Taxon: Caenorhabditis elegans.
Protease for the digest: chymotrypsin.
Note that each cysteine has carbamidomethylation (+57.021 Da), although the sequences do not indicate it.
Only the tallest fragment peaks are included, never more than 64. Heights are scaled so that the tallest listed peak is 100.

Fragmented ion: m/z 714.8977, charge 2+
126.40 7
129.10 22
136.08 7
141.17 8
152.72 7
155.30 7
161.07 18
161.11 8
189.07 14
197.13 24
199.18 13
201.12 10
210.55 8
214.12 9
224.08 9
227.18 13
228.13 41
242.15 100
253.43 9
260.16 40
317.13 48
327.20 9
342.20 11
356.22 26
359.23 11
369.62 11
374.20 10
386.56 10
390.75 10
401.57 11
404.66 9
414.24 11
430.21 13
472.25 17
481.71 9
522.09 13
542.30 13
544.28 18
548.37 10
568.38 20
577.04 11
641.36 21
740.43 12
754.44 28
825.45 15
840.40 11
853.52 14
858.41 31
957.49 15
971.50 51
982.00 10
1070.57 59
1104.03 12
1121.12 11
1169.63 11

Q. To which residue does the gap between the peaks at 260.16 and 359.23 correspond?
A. The interval measures 99.07 and matches valine (V), residue mass 99.07.

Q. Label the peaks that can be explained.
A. {"y2 +QL": 260.16, "y3 +V": 359.23, "b2 +GM": 189.07, "b3 +Q": 317.13, "b4 +L": 430.21, "b8": 858.41, "b9 +L": 971.50, "b10 +V": 1070.57, "b11 +V": 1169.63, "y2-18": 242.15, "y3-17": 342.20, "b8-18": 840.40, "a2": 161.07, "int(VVQ)": 327.20, "int(LGDK)": 414.24}

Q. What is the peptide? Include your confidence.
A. GMQLGDKQLVVQL
Confidence: high, 99%

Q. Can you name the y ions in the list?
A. y2 and y3.

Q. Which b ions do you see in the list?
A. b2, b3, b4, b8, b9, b10 and b11.

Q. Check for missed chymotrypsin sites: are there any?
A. Yes, 2: after L4 and L9.